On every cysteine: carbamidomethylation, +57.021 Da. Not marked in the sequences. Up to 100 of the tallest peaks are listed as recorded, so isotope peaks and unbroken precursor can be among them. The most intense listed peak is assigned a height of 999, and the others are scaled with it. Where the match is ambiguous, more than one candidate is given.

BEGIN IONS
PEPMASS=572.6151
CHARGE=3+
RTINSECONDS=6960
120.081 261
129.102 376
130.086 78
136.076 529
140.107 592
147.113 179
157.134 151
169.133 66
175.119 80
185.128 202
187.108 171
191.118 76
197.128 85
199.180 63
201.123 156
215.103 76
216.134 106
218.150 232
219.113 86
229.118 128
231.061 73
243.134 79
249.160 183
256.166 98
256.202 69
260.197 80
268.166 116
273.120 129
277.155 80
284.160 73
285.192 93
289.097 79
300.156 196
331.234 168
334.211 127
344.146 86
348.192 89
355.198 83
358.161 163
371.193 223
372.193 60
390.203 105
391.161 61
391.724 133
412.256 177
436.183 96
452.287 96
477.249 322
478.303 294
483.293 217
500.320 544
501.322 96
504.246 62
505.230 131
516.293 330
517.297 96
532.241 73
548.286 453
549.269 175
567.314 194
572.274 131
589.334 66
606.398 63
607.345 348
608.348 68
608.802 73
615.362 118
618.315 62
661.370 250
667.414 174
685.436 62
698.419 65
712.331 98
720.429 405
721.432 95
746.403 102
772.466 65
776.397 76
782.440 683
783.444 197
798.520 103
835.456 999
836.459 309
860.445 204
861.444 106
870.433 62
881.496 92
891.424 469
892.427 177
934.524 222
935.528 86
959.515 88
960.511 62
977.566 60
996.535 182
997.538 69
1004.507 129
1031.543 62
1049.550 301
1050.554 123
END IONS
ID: LYSNAYLN[Deamidated]DLAGCIK
Probability: 99%
Calculated monoisotopic mass: 1714.8236 Da
Intensity explained: 26%
Source protein: Aldehyde dehydrogenase 1A1 (ALDH1A1, P00352)
Position in protein: 114-128
Order taken from the database: L1-Y2, S3-A5, G12-C13
Assigned peaks:
| m/z | ion |
|---|---|
| 147.113 | y_1 |
| 260.197 | y_2 |
| 477.249 | y_4 |
| 548.286 | y_5 |
| 661.370 | y_6 |
| 776.397 | y_7 |
| 891.424 | y_8 |
| 1004.507 | y_9 |
| 277.155 | b_2 |
| 549.269 | b_5 |
| 712.331 | b_6 |
| 129.102 | y_1-H2O |
| 130.086 | y_1-NH3 |
| 532.241 | b_5-NH3 |
| 249.160 | a_2 |
| 273.120 | internal SNA |
| 289.097 | internal AGC |
| 300.156 | internal DLA |
| 344.146 | internal LN[Deamidated]D |
| 348.192 | internal AYL |
| 436.183 | internal YSNA |
| 136.076 | imm. Y |
| 892.427 | y_8 M+1 |

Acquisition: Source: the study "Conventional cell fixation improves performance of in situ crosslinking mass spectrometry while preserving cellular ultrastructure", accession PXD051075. Organisms in this study: Escherichia coli and Homo sapiens. Recorded for this sample: strain: A549; material: cells; treatment: no fixation; dose: 1 mM labeling reagent; time: 30 min labeling; medium: Ham's F-12K with 10% FBS. Peptides were produced with trypsin as the protease. Acquisition details: instrument Orbitrap Eclipse, fragmentation HCD.